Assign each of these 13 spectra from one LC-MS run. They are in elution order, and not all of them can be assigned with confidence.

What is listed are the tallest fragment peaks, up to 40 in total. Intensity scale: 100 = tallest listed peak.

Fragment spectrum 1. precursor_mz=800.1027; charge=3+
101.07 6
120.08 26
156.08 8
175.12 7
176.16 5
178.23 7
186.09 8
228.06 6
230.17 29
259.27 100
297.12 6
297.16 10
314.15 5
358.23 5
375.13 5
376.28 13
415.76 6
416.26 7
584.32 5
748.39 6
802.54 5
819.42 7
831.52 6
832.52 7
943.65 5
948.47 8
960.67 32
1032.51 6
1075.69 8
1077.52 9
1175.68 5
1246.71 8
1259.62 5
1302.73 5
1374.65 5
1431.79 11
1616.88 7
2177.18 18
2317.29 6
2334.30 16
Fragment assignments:
mz,ion
376.28,y1 +K[+229.1629]
960.67,y4 +QVK[+229.1629]
1075.69,y5 +N[+0.9840]
358.23,b1 +[+229.1629]-Q
748.39,b4 +ENF
819.42,b5 +A
948.47,b6 +E
1077.52,b7 +E
943.65,y4-NH3
1259.62,b9-CH4SO
1374.65,b10-CH4SO
101.07,immonium Q
120.08,immonium F
230.17,tag ion
Candidate: [+229.1629]-QENFAEEVM[+15.9949]N[+0.9840]QVK[+229.1629]K[+229.1629]
Reliability: 90%

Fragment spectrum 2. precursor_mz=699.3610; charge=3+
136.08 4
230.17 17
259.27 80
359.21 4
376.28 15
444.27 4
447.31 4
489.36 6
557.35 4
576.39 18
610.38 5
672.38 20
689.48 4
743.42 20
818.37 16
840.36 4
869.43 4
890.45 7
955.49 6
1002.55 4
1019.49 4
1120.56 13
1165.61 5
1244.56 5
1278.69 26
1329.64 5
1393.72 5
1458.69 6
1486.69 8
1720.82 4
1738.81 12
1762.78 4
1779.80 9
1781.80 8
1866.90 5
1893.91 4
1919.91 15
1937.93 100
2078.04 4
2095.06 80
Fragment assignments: none
Candidate: none found

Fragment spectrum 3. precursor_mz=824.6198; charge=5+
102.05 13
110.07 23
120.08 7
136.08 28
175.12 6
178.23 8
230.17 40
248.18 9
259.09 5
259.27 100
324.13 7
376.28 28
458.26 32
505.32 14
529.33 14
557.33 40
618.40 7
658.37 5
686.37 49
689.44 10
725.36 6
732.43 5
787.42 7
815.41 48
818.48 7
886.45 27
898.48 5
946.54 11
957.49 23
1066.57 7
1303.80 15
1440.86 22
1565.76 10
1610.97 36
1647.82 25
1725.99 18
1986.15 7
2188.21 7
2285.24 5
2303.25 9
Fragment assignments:
mz,ion
376.28,y1 +K[+229.1629]
505.32,y2 +E
618.40,y3 +I
689.44,y4 +A
818.48,y5 +E
946.54,y6 +Q
1303.80,y7 +K[+229.1629]
1440.86,y8 +H
1610.97,y10 +GL
1725.99,y11 +N[+0.9840]
1986.15,y13 +FL
2188.21,y15 +SD
458.26,b3 +[+229.1629]-GGN
557.33,b4 +V
686.37,b5 +E
815.41,b6 +E
886.45,b7 +A
957.49,b8 +A
2285.24,y16-NH3
529.33,a4
658.37,a5
787.42,a6
259.09,int. EE
324.13,int. GEH
102.05,immonium E
110.07,immonium H
120.08,immonium F
136.08,immonium Y
230.17,tag ion
Candidate: [+229.1629]-GGNVEEAAYTGDGEHVNSDFLN[+0.9840]GLHK[+229.1629]QEAIEK[+229.1629] via the M+2 peak
Reliability: 90%

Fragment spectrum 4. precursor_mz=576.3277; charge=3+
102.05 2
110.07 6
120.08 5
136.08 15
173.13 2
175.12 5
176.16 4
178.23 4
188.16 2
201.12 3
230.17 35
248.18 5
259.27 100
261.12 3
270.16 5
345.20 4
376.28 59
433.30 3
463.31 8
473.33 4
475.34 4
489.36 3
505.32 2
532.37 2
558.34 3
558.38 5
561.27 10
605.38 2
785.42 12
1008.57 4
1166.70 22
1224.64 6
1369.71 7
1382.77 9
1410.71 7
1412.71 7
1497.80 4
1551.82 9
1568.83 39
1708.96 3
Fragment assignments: none
Candidate: no reliable match

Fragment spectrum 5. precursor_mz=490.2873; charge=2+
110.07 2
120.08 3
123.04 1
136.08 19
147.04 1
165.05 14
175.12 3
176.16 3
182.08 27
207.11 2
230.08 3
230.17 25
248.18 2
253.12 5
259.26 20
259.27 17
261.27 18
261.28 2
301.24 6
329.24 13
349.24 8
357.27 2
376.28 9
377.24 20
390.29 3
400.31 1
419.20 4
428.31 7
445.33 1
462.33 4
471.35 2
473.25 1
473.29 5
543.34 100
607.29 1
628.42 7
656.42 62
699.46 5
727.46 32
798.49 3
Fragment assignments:
mz,ion
182.08,y1 +Y
253.12,y2 +A
329.24,b1 +[+229.1629]-V
428.31,b2 +V
543.34,b3 +D
656.42,b4 +L
727.46,b5 +A
798.49,b6 +A
301.24,a1
400.31,a2
628.42,a4
699.46,a5
136.08,immonium Y
230.17,tag ion
Candidate: [+229.1629]-VVDLAAY
Reliability: 99%

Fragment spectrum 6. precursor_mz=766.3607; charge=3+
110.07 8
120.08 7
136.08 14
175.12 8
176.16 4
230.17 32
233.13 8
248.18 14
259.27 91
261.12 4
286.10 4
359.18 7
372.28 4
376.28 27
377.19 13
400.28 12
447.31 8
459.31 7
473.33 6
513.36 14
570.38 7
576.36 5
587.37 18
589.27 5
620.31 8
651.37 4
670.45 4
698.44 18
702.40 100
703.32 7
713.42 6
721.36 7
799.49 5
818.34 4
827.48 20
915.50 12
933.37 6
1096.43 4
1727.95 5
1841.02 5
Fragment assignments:
mz,ion
175.12,y1 +R
377.19,y2 +W[+15.9949]
589.27,y4 +PD
703.32,y5 +N
818.34,y6 +D
933.37,y7 +D
1096.43,y8 +Y
400.28,b2 +[+229.1629]-GI
513.36,b3 +I
570.38,b4 +G
698.44,b5 +Q
827.48,b6 +E
359.18,y2-H2O
372.28,a2
670.45,a5
799.49,a6
136.08,immonium Y
230.17,tag ion
Candidate: [+229.1629]-GIIGQEINM[+15.9949]YDDNPDW[+15.9949]R
Reliability: 75%
Could also be: none of these (confidence 25%)

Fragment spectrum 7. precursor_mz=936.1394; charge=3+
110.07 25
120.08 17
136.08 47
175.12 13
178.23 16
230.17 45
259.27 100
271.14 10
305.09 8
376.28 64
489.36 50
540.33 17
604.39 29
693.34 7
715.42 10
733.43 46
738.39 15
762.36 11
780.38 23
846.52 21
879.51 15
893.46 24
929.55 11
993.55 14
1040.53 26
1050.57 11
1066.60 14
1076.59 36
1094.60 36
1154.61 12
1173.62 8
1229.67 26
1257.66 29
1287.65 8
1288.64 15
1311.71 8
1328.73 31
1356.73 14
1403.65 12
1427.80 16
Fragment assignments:
mz,ion
175.12,y1 +R
693.34,b5
780.38,b6 +S
893.46,b7 +L
1040.53,b8 +F
762.36,b6-H2O
110.07,immonium H
120.08,immonium F
136.08,immonium Y
230.17,tag ion
Candidate: [+229.1629]-DGAYGSLFIHIDGDEEEVQNVIR via the M+1 peak
Reliability: 50%
Could also be: [+229.1629]-DGAYGSLFIHIDGDEEEVQN[+0.9840]VIR (confidence 10%); none of these (confidence 40%)
A deamidated peptide is hard to tell from a heavier isotope of the unmodified one.

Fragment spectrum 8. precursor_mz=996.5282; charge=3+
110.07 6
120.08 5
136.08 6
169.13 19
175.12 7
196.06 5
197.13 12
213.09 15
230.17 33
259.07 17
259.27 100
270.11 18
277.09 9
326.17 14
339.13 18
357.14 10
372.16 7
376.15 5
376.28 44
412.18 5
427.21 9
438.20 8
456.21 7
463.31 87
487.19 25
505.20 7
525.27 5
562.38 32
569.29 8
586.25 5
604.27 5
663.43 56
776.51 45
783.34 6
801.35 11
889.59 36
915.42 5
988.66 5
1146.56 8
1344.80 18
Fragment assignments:
mz,ion
376.28,y1 +K[+229.1629]
463.31,y2 +S
562.38,y3 +V
663.43,y4 +T
776.51,y5 +L
889.59,y6 +I
988.66,y7 +V
1344.80,y11
277.09,b2 +EM[+15.9949]
505.20,b4 +ID
604.27,b5 +V
213.09,b2-CH4SO
259.07,b2-H2O
326.17,b3-CH4SO
372.16,b3-H2O
487.19,b4-H2O
586.25,b5-H2O
801.35,b7-H2O
915.42,b8-NH3
169.13,int. PV-CO
197.13,int. PV
270.11,int. GDP
357.14,int. PDGS
376.15,int. M[+15.9949]ID
456.21,int. PDGSV
569.29,int. PDGSVI
230.17,tag ion
Candidate: EM[+15.9949]IDVNTIIGDPVETPDGSVILTVSK[+229.1629]
Reliability: 90%

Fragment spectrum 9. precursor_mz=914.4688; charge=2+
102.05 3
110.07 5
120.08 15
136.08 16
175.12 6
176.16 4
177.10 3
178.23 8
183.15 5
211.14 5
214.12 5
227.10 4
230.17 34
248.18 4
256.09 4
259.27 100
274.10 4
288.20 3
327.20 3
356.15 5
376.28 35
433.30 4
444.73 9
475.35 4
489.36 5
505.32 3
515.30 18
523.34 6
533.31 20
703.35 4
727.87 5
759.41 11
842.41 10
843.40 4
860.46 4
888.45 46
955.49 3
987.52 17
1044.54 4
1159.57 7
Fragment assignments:
mz,ion
533.31,b3 +[+229.1629]-TTT
759.41,b5 +PE
888.45,b6 +E
987.52,b7 +V
1044.54,b8 +G
1159.57,b9 +D
515.30,b3-H2O
505.32,a3
860.46,a6
256.09,int. GDT-H2O
274.10,int. GDT
356.15,int. PEE
102.05,immonium E
120.08,immonium F
230.17,tag ion
Candidate: [+229.1629]-TTTPEEVGDTAAFLF
Reliability: 85%
Could also be: none of these (confidence 15%)

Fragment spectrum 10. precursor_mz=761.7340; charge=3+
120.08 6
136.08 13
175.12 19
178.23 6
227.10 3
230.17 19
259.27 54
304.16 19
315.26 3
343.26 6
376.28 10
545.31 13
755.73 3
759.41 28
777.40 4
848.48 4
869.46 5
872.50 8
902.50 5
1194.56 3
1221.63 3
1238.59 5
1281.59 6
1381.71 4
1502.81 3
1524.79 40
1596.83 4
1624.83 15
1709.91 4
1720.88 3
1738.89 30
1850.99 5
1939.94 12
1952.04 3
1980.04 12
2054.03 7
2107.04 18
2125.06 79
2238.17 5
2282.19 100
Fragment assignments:
mz,ion
175.12,y1 +R
304.16,y2 +E
902.50,y8
1524.79,y14
1738.89,y16 +VD
343.26,b1 +[+229.1629]-L
545.31,b3 +SD
759.41,b5 +VD
872.50,b6 +L
1381.71,b11
1624.83,b14 +TAA
1850.99,b16 +LL
1980.04,b17 +E
1194.56,y11-NH3
1281.59,y12-NH3
1720.88,y16-H2O
315.26,a1
1596.83,a14
1952.04,a17
755.73,prec-H2O^3+
230.17,tag ion
Candidate: [+229.1629]-LSDVDLLSSAETAALLEER, carrying a sodium ion in place of a proton (+21.982 Da) at an undetermined site
Reliability: 90%

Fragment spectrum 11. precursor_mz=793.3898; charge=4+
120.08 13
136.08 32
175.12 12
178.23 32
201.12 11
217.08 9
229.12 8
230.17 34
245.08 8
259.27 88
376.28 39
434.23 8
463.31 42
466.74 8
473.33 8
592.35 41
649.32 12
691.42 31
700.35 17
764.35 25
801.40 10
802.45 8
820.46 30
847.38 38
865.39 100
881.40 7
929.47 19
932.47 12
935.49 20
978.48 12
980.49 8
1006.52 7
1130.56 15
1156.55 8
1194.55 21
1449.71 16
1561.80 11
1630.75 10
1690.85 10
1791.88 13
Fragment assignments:
mz,ion
376.28,y1 +K[+229.1629]
463.31,y2 +S
592.35,y3 +E
691.42,y4 +V
1449.71,y11
932.47,y15^2+
434.23,b2 +[+229.1629]-GM[+15.9949]
649.32,b4 +SQ
764.35,b5 +D
865.39,b6 +T
978.48,b7 +I
1194.55,b9 +TD
980.49,y16-NH3^2+
700.35,b5-CH4SO
801.40,b6-CH4SO
847.38,b6-H2O
1130.56,b9-CH4SO
201.12,int. DL-CO
217.08,int. DT
229.12,int. DL
136.08,immonium Y
230.17,tag ion
Candidate: [+229.1629]-GM[+15.9949]SQDTITDLATEIGSYLANEVESK[+229.1629] and an aluminium ion in place of three protons (+23.958 Da), position not fixed by the fragments
Reliability: 90%

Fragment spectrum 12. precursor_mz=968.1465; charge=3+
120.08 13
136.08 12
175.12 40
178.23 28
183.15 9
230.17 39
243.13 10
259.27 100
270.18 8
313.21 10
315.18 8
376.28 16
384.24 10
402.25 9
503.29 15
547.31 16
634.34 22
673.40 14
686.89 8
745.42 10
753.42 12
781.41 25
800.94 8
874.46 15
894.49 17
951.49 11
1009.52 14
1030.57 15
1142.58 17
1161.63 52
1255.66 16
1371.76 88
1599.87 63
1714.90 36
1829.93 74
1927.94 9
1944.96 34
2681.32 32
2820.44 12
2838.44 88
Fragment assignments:
mz,ion
175.12,y1 +R
503.29,y4 +QTV
745.42,y6 +LE
874.46,y7 +E
1030.57,y8 +R
1371.76,y11 +VIE
1599.87,y13 +ID
1714.90,y14 +D
1829.93,y15 +D
1944.96,y16 +N[+0.9840]
1142.58,y9-NH3
1255.66,y10-NH3
1927.94,y16-NH3
384.24,b2-CH4SO
547.31,b3-CH4SO
634.34,b4-CH4SO
781.41,b5-CH4SO
894.49,b6-CH4SO
1009.52,b7-CH4SO
243.13,int. IE
120.08,immonium F
136.08,immonium Y
230.17,tag ion
Candidate: [+229.1629]-M[+15.9949]AYSFLN[+0.9840]DDIDVIERELEQTVR
Reliability: 40%
Could also be: none of these (confidence 60%)

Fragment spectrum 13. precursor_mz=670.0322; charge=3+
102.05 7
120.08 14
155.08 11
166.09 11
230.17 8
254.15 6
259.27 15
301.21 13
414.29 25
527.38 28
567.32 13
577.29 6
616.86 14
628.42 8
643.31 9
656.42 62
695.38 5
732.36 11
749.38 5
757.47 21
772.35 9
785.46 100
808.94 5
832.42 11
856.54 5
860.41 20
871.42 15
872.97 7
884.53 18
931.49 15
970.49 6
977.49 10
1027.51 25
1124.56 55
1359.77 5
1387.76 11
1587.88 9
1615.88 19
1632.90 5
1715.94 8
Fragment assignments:
mz,ion
166.09,y1 +F
772.35,y6
871.42,y7 +V
970.49,y8 +V
1027.51,y9 +G
1124.56,y10 +P
301.21,b1 +[+229.1629]-A
414.29,b2 +L
527.38,b3 +L
656.42,b4 +E
785.46,b5 +E
884.53,b6 +V
1387.76,b11
1615.88,b13 +VE
628.42,a4
757.47,a5
856.54,a6
1359.77,a11
1587.88,a13
155.08,int. PG
254.15,int. VPG
102.05,immonium E
120.08,immonium F
230.17,tag ion
Candidate: [+229.1629]-ALLEEVPGVVEVEQVF, carrying a sodium ion in place of a proton (+21.982 Da) at an undetermined site
Reliability: 90%

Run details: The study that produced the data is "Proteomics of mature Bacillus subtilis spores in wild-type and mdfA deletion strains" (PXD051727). The sample analysed here came from Bacillus subtilis PY79. Experimental condition: strain: PY79; material: mature spores; extract: high pH reversed-phase peptide fraction; fraction: 2. The digesting enzyme was trypsin. Acquisition was done on Orbitrap Fusion.